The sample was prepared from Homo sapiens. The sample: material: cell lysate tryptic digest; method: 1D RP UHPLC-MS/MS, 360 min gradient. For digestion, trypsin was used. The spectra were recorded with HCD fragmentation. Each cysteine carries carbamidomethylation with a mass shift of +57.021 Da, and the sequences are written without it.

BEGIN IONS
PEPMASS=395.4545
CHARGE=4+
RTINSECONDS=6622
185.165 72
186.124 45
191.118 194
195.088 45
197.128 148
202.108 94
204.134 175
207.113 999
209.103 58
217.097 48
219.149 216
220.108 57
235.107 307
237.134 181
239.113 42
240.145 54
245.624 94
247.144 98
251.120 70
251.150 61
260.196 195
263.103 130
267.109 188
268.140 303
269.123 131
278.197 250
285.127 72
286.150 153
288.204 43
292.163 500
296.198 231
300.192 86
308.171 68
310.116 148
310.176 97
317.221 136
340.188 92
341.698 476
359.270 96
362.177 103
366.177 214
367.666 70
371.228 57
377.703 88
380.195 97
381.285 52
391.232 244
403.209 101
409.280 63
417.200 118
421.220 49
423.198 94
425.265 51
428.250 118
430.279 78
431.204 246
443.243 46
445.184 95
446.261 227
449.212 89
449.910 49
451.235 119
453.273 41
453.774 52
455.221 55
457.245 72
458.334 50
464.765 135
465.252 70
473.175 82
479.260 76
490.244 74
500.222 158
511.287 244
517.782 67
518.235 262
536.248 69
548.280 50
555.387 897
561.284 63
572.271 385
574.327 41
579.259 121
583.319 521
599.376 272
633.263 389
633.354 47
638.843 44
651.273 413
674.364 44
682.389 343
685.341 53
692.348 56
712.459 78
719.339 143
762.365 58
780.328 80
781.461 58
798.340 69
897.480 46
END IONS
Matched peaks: y2 at 204.134, y3 at 317.221, y4 at 446.261, y5 at 583.319, y5^2 at 292.163, y6 at 682.389, y6^2 at 341.698, y7 at 781.461, y7^2 at 391.232, y8^2 at 464.765, b2 at 286.150, b3 at 449.212, b4 at 536.248, b5 at 651.273, b6 at 798.340, y2-18 at 186.124, y3-17 at 300.192, y4-18 at 428.250, b2-18 at 268.140, b2-17 at 269.123, b3-18 at 431.204, b4-18 at 518.235, b5-18 at 633.263, b6-18 at 780.328, a3 at 421.220, internal-VHE at 366.177, internal-HEI at 380.195, internal-VHEI at 479.260
Match: ERYSDFVVHEIGK
Confidence: 99%
Calculated monoisotopic mass: 1577.7838 Da
Protein: Pseudouridylate synthase 7 homolog (PUS7, Q96PZ0)
Location: 132-144
Observed mass: 1577.789 Da
Order taken from the database: E1-R2, G12-K13